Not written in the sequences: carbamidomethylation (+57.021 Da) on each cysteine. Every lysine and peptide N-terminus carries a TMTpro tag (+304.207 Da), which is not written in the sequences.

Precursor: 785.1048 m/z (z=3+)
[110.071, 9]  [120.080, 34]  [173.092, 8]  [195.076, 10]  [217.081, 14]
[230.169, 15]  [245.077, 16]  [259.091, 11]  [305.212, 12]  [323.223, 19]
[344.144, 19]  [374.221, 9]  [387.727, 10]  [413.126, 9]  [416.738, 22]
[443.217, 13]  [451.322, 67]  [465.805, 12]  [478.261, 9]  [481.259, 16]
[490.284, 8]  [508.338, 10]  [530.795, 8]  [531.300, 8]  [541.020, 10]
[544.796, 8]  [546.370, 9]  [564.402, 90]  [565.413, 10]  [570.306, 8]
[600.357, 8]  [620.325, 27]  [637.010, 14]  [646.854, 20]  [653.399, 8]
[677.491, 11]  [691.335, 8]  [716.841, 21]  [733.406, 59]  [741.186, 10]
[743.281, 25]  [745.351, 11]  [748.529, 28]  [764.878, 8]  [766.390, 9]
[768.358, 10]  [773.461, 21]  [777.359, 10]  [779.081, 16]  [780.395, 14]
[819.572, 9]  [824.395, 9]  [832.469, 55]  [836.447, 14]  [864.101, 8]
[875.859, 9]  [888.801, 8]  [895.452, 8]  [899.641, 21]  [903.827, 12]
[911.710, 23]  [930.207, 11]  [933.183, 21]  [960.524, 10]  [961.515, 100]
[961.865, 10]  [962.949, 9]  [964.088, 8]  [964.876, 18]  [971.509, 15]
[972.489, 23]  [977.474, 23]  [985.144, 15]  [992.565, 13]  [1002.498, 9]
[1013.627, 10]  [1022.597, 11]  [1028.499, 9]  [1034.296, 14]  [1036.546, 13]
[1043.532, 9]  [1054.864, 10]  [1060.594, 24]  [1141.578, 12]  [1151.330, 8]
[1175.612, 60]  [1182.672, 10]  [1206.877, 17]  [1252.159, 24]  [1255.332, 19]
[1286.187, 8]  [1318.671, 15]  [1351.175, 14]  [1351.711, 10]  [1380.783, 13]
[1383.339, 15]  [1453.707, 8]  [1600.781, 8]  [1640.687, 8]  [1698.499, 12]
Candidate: EGEIVEVDEETAAILK 99%
Modified residues: only the fixed ones
Chemical formula: C91[13C]14H175N19[15N]4O36
Calculated monoisotopic mass: 2352.2921 Da
Precursor error: +0.2 ppm
Explained intensity: 34%
Taxon: Homo sapiens
Annotation: 451.322 = y1, 564.402 = y2, 677.491 = y3, 748.529 = y4, 819.572 = y5, 960.524 = y15^2+, 620.325 = b3, 733.406 = b4, 832.469 = b5, 961.515 = b6, 1060.594 = b7, 1175.612 = b8, 344.144 = internal-EVD, 443.217 = internal-VEVD

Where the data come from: Biological source: Homo sapiens. Sample conditions: run type: fraction series; material: spinal cord tissue; extract: high-pH reversed-phase peptide fraction; fraction: 43. Digestion of the proteins employed trypsin. MS/MS on Orbitrap Astral, fragmentation by HCD.